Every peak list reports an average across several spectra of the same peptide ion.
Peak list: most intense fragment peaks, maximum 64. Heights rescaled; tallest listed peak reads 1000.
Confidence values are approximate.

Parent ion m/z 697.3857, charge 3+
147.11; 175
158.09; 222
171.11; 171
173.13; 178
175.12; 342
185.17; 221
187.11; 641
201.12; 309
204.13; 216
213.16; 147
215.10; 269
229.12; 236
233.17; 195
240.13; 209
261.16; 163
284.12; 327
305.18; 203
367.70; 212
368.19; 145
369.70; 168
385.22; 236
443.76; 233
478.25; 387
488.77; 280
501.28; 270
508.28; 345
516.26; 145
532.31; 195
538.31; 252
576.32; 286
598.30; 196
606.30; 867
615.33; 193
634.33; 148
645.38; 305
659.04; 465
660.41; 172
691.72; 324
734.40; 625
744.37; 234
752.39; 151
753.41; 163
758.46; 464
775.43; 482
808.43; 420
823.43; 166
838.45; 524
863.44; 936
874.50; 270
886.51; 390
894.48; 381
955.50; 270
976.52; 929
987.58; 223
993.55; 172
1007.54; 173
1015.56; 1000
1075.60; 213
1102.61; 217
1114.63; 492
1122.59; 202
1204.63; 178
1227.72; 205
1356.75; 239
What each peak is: 158.09 y1-NH3, 175.12 y1, 185.17 int(VL-CO), 201.12 a2, 213.16 int(VL), 229.12 b2, 233.17 int(FL-CO), 261.16 int(FL), 367.70 y6 2+, 368.19 b3-NH3, 385.22 b3, 443.76 b7 2+, 478.25 y4, 488.77 y8 2+, 508.28 b8 2+, 538.31 y9 2+, 606.30 y5, 645.38 b5, 659.04 y16 3+, 691.72 prec-NH3 3+, 734.40 y6, 758.46 b6, 863.44 y7, 886.51 b7, 976.52 y8, 987.58 a8, 1015.56 b8, 1075.60 y9, 1114.63 b9, 1204.63 y10, 1227.72 b10, 1356.75 b11
Best hit: DLRFLLQEVLEKQMTAR 99%
Modifications: none
Chemical formula: C92H156N26O27S
Calculated mass: 2089.1354 Da
Share of listed intensity explained: 60%
Backbone bonds with an ion: 13 of 16
Source protein: Uncharacterized lipoprotein YajG (yajG, P0ADA5)
Order not fixed by the main ion series: F4-L5, M14-A16

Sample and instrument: Sample source (organism): Escherichia coli. The fragmentation method was HCD.